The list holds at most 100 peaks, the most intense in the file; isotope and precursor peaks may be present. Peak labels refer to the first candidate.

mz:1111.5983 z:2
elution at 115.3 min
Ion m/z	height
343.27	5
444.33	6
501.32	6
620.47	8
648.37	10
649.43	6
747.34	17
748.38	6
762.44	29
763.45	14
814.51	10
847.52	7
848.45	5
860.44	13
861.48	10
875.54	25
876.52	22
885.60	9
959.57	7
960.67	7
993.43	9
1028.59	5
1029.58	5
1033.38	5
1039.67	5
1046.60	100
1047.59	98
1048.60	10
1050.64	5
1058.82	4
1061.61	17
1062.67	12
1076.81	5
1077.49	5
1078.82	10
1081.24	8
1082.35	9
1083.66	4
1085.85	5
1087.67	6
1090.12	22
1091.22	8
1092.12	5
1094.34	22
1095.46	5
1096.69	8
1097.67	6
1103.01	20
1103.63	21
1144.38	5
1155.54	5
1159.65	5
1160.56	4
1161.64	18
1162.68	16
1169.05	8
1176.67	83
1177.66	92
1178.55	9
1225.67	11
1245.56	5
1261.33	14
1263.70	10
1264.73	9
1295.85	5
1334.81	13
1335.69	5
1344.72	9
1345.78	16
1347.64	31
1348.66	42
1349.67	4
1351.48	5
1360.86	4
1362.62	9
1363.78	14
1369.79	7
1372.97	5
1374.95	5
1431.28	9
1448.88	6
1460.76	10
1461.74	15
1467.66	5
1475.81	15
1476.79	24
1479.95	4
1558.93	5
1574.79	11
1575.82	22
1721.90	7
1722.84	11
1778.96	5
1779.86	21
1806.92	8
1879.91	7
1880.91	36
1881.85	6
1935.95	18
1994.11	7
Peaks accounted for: 747.34 is y6+, 860.44 is y7+, 959.57 is y8+, 1046.60 is y9+, 1161.64 is y10+, 1347.64 is y11+, 1460.76 is y12+, 1574.79 is y13+, 1721.90 is y14+, 1778.96 is y15+, 1879.91 is y16+, 343.27 is b1+, 444.33 is b2+, 501.32 is b3+, 648.37 is b4+, 762.44 is b5+, 875.54 is b6+, 1061.61 is b7+, 1176.67 is b8+, 1263.70 is b9+, 1362.62 is b10+, 1475.81 is b11+, 1028.59 is y9-H2O+, 1159.65 is b8-NH3+, 1245.56 is b9-H2O+, 1344.72 is b10-H2O+, 1345.78 is b10-NH3+, 620.47 is a4+, 847.52 is a6+, 748.38 is y6+ isotope, 763.45 is b5+ isotope, 1062.67 is b7+ isotope, 1160.56 is b8-NH3+ isotope, 1162.68 is y10+ isotope, 1264.73 is b9+ isotope
Possible peptides: {"(tmt)-LTGFNIWDSVLSNEEIR": "99%"}
PTMs: a TMT 6/10/11-plex tag on the N-terminus
Formula: C97[13C]4H157N24[15N]O31
Calculated monoisotopic mass: 2221.1582 Da
Error: +10.7 ppm
Measured neutral mass: 2221.182 Da
Residues the ladder does not order: S12-R17

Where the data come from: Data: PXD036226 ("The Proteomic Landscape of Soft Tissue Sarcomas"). The analysed material came from Homo sapiens. Peptides were produced with trypsin as the protease. Tandem mass spectra were obtained on Orbitrap Fusion Lumos by means of CID fragmentation. Fragment masses are of low resolution, good to about 0.5 m/z.